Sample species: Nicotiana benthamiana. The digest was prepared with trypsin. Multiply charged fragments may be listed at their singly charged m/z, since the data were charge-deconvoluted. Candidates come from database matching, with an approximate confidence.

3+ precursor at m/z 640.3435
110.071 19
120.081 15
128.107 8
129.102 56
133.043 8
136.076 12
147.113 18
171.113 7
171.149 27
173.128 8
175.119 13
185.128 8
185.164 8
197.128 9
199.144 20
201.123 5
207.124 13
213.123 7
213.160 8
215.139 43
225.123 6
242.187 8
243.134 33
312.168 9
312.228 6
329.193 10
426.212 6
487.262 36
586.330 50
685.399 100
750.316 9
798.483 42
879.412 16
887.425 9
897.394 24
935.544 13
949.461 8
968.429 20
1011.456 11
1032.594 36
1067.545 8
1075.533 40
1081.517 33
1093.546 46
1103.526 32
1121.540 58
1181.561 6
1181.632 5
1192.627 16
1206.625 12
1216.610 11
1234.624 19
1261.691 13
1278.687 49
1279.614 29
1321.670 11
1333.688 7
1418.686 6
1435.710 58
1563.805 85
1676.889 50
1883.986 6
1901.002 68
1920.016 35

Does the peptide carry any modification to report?
Yes. Modification(s): carbamidomethylation on C7.

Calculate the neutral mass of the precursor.
From (m/z − 1.00728) × 3 we get 1918.009 Da.

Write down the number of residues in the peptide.
The peptide is 17 residues long.

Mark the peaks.
m/z 175.12: y1 +R
m/z 329.19: y3 +PG
m/z 487.26: y5 +GT
m/z 586.33: y6 +V
m/z 685.40: y7 +V
m/z 798.48: y8 +I
m/z 935.54: y9 +H
m/z 1032.59: y10 +P
m/z 1192.63: y11 +C[Carbamidomethyl]
m/z 1321.67: y12 +E
m/z 1435.71: y13 +N
m/z 1563.81: y14 +K
m/z 1676.89: y15 +L
m/z 243.13: b2 +EL
m/z 887.43: b7
m/z 1121.54: b9 +PH
m/z 1234.62: b10 +I
m/z 1333.69: b11 +V
m/z 312.17: y3-NH3
m/z 1418.69: y13-NH3
m/z 225.12: b2-H2O
m/z 1103.53: b9-H2O
m/z 1216.61: b10-H2O
m/z 215.14: a2
m/z 1093.55: a9
m/z 1206.63: a10
m/z 171.15: internal VV-CO
m/z 185.16: internal IV-CO
m/z 199.14: internal VV
m/z 213.16: internal IV
m/z 242.19: internal LK
m/z 312.23: internal IVV
m/z 110.07: immonium H
m/z 133.04: immonium C(cam)

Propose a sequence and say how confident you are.
ELLKNEC[Carbamidomethyl]PHIVVGTPGR
Probability: 99%
Lower-ranked matches: none close

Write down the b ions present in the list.
b2, b7, b9, b10 and b11.

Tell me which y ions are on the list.
y1, y3, y5, y6, y7, y8, y9, y10, y11, y12, y13, y14 and y15.

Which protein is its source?
DEAD-box ATP-dependent RNA helicase 56-like isoform X1 (LOC104211317, A0A1U7V108, Nicotiana sylvestris), residues 161 to 177 (not unique: other genes encoding it, 6).

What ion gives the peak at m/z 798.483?
The ion at m/z 798.483 is y8, corresponding to the last 8 residues (IVVGTPGR), charge 1+.